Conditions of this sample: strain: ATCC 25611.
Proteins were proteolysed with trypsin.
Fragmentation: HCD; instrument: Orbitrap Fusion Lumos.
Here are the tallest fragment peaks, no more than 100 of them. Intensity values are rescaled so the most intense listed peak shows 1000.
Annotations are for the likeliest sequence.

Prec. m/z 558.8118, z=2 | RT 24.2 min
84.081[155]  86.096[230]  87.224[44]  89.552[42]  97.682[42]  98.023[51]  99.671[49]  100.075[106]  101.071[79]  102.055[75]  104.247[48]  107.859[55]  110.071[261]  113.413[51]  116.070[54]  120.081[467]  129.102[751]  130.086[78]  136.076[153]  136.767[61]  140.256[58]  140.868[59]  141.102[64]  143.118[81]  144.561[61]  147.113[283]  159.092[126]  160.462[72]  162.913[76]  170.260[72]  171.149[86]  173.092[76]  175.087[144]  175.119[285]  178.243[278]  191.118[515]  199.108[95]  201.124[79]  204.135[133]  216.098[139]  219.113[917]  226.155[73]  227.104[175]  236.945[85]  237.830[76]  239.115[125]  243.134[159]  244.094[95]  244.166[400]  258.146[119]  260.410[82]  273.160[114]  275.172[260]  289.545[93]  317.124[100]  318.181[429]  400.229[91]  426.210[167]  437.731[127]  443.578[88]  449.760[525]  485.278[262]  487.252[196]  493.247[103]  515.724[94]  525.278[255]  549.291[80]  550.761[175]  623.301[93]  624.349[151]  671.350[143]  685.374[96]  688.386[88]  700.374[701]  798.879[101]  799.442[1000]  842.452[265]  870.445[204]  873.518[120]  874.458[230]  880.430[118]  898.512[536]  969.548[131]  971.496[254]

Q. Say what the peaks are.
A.
84.081: imm K-NH3
120.081: imm F
129.102: y1-H2O
130.086: y1-NH3
147.113: y1
191.118: a2
204.135: y2
219.113: b2
244.094: internal N[+0.9840]AG
258.146: y3-NH3
275.172: y3
318.181: b3
400.229: y8 2+
426.210: internal GRPN[+0.9840]
449.760: y9 2+
485.278: y10 2+
487.252: y5
700.374: y7
799.442: y8
842.452: b8
898.512: y9
969.548: y10

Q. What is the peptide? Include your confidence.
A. FAVVGRPN[+0.9840]AGK
Certainty: near certain

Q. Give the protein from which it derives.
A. GTPase Der (der, A0A0S3ULG1), residues 178 to 188.